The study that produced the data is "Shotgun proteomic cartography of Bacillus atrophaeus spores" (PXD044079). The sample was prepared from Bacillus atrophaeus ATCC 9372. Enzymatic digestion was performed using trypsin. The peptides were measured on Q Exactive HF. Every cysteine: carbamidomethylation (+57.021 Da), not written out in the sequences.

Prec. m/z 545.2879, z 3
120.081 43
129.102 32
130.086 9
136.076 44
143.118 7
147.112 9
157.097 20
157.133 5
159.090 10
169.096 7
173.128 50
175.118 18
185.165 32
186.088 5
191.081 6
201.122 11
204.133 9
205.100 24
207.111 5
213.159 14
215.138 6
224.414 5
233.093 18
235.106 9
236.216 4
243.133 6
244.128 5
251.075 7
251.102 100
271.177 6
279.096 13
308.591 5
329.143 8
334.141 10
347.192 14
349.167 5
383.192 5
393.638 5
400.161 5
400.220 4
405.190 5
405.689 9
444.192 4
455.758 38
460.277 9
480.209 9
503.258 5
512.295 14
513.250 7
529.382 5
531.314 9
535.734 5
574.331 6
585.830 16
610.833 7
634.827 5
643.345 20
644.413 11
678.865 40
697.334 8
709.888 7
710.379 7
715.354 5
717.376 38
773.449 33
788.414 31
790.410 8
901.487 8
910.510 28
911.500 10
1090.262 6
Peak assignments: {"147.112": "y1", "347.192": "y3", "460.277": "y4", "531.314": "y5", "717.376": "y7", "788.414": "y8", "233.093": "b2", "129.102": "y1-H2O", "130.086": "y1-NH3", "400.161": "b5-H2O", "513.250": "b6-H2O", "205.100": "a2"}
Likeliest peptide: TMAGGITTIAGEAIAEK
Confidence: near certain, 99%
Other candidates: n/a
Mods: none; Chemical formula: C69H120N18O25S; Monoisotopic mass: 1632.8393 Da; Cleavages seen: 7 of 16